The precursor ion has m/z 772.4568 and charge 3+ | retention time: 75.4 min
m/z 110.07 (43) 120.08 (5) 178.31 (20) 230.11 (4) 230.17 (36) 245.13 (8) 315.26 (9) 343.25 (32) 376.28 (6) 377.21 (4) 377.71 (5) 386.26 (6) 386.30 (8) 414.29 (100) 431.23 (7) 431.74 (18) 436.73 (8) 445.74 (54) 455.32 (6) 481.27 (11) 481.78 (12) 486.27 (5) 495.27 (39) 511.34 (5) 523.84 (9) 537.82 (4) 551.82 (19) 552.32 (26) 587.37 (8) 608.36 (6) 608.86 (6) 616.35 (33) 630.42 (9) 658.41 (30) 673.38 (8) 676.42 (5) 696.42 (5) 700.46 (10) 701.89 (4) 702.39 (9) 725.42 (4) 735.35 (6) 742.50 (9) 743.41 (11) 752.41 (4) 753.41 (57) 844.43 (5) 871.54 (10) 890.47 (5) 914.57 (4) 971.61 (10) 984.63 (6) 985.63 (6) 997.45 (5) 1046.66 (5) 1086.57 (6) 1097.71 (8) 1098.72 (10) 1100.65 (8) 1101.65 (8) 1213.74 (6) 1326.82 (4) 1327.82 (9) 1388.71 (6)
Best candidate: [TMT6plex]-ALSDHHVLLEGTLLK[TMT6plex]PN
Match confidence: probable
Competing matches: [TMT6plex]-ALSDHHVILEGTLLK[TMT6plex]PN (outside chance)
These differ only by I and L, which have the same mass.
Modified residues: a TMT 6/10/11-plex tag on the N-terminus and a TMT 6/10/11-plex tag on K15; Theoretical neutral mass: 2314.3415 Da; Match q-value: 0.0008; Precursor neutral mass: 2314.349 Da; Specificity: one end was not made by the enzyme
Peak annotations (top candidate): 230.11 [y2 +PN], 587.37 [y3 +K[TMT6plex]], 700.46 [y4 +L], 971.61 [y7 +GTL], 1100.65 [y8 +E], 1213.74 [y9 +L], 1326.82 [y10 +L], 414.29 [b2 +[TMT6plex]-AL], 616.35 [b4 +SD], 753.41 [b5 +H], 377.21 [b5++], 890.47 [b6 +H], 445.74 [b6++], 495.27 [b7++ +V], 551.82 [b8++ +L], 608.36 [b9++ +L], 436.73 [b6-H2O++], 486.27 [b7-H2O++], 386.30 [a2], 725.42 [a5], 455.32 [int(K[TMT6plex]P)], 110.07 [imm. H], 230.17 [whole tag], 608.86 [b9++ isotope], 1101.65 [y8 isotope]

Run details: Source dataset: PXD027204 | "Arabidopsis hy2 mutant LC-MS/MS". Sample origin: Arabidopsis thaliana. Sample details: strain: Col-4; material: seedlings; genotype: wild type; medium: half-strength Murashige and Skoog, 1% sucrose, agar; fraction: 5. Digest: trypsin. Spectra were acquired by HCD fragmentation; the instrument was Orbitrap Fusion Lumos.